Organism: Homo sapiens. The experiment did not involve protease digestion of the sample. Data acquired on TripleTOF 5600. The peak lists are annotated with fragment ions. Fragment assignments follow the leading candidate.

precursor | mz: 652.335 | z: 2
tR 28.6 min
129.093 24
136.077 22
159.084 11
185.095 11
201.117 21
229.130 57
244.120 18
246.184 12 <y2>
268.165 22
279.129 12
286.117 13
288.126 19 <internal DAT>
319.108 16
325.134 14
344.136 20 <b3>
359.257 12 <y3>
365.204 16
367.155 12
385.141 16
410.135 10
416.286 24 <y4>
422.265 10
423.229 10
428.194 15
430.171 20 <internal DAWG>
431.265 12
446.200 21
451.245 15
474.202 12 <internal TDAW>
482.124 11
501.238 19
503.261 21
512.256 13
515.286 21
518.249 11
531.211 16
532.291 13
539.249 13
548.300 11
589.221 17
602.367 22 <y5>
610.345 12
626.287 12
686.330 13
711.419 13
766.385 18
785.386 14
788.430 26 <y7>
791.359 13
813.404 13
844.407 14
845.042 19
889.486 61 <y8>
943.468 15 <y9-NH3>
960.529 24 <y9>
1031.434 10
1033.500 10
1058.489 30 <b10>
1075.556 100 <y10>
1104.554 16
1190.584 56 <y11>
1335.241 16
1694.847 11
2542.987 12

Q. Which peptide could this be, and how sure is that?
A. LDDATDAWGIKV
Posterior probability: 99%

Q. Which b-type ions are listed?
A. b3 and b10.

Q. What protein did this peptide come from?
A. Stomatin (STOM, P27105), residues 178 to 189.